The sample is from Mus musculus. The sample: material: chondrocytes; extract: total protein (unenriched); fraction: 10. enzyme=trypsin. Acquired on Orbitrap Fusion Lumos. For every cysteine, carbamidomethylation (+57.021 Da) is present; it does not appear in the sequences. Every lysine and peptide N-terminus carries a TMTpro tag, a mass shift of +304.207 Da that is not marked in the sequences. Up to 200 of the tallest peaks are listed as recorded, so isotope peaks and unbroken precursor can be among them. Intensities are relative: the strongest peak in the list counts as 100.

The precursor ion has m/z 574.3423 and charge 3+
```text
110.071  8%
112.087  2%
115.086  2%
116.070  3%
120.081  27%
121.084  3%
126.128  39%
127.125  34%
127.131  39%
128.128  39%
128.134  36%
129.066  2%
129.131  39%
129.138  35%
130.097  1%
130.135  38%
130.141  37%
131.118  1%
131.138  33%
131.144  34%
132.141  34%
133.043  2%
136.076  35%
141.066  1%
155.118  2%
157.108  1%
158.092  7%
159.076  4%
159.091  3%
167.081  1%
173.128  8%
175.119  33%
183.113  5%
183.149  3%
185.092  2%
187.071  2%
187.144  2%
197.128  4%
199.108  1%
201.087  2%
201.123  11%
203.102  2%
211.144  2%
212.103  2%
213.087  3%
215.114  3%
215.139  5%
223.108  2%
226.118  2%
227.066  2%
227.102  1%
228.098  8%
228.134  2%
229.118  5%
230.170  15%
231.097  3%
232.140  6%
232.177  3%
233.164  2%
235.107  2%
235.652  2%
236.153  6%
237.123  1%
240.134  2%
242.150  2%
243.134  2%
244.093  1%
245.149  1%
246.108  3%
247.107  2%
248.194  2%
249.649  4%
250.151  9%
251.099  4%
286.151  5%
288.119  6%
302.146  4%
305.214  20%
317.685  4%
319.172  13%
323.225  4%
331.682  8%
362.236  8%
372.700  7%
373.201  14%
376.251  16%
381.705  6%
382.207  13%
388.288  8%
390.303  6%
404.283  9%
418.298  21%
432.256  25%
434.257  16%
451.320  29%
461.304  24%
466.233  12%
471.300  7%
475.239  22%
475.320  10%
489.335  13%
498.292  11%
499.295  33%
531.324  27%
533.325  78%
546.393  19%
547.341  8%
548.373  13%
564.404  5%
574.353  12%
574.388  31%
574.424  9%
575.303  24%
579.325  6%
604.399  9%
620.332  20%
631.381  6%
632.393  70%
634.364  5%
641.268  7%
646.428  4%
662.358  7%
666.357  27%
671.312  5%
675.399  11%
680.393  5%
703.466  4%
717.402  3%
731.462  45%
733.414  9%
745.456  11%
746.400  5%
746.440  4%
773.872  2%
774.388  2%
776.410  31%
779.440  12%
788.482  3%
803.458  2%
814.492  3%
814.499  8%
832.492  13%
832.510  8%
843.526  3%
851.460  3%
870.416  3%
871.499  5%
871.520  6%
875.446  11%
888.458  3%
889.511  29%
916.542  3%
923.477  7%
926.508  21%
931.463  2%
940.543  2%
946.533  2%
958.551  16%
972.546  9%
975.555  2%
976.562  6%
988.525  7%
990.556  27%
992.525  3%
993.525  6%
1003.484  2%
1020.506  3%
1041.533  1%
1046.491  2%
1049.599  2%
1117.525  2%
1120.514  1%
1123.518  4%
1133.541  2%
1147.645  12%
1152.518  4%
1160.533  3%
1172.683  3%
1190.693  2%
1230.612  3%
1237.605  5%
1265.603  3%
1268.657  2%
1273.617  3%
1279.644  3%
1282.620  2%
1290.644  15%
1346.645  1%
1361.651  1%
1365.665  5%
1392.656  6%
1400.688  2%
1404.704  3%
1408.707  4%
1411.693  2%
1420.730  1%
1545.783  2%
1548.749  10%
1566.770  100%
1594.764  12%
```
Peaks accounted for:
175.119  y1
232.140  y2
319.172  y3
432.256  y4
531.324  y5
745.456  y7
832.492  y8
889.511  y9
990.556  y10
418.298  b1
533.325  b2
632.393  b3
731.462  b4
832.510  b5
976.562  b7
1190.693  b9
157.108  y1-H2O
158.092  y1-NH3
215.114  y2-NH3
302.146  y3-NH3
871.499  y9-H2O
972.546  y10-H2O
814.499  b5-H2O
871.520  b6-H2O
958.551  b7-H2O
1172.683  b9-H2O
390.303  a1
604.399  a3
703.466  a4
228.098  internal-TGS-H2O
246.108  internal-TGS
112.087  imm(R-NH3)
305.214  cleaved tag
126.128  reporter ion
127.125  reporter ion
127.131  reporter ion
128.128  reporter ion
128.134  reporter ion
129.131  reporter ion
129.138  reporter ion
130.135  reporter ion
130.141  reporter ion
131.138  reporter ion
131.144  reporter ion
132.141  reporter ion
Rank 1: LDVVTGSLTVLSGR [firm]
Modifications: only the fixed ones
Calculated monoisotopic mass: 1720.0055 Da
Matched intensity: 47%
Backbone bonds with an ion: 12 of 13
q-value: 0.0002
From protein: EMILIN-1 (Emilin1, Q99K41)
Protein positions: 370-383
Neutral mass: 1720.005 Da